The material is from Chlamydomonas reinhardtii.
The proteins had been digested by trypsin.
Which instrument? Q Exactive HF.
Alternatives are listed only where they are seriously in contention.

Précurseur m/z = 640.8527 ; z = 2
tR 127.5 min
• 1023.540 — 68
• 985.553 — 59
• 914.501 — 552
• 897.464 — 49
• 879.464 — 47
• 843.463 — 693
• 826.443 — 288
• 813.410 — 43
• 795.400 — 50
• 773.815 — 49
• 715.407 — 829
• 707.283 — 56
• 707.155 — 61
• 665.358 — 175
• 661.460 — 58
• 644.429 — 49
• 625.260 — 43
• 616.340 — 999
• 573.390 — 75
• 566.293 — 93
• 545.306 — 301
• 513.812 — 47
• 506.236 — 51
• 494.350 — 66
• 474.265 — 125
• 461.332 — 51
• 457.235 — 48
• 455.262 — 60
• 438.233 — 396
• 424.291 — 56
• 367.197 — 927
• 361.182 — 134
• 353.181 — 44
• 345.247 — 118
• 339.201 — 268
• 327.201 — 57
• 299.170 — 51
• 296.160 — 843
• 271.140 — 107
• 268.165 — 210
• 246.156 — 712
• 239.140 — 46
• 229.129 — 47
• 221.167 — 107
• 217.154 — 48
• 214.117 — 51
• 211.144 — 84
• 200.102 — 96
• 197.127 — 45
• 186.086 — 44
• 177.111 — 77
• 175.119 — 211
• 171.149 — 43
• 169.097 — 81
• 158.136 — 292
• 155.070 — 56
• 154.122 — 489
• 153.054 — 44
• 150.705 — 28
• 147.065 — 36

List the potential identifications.
  (-17.03)-QLAAAQVAALDAR (confidence 99%)

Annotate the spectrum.
616.340 [y6], 367.197 [b4], 296.160 [b3], 715.407 [y7], 246.156 [y2], 843.463 [y8], 914.501 [y9], 438.233 [b5], 545.306 [y5], 826.443 [y8-NH3], 339.201 [a4], 175.119 [y1], 268.165 [a3], 665.358 [b7], 361.182 [y3], 474.265 [y4], 271.140 [int AAQ], 200.102 [int AQ], 566.293 [b6], 985.553 [y10], 327.201 [int LAAA], 214.117 [int AAA], 299.170 [int AQV], 897.464 [y9-NH3], 457.235 [y4-NH3], 229.129 [y2-NH3], 197.127 [a2]

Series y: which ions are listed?
y1, y2, y3, y4, y5, y6, y7, y8, y9 and y10.

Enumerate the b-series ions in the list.
b3, b4, b5, b6 and b7.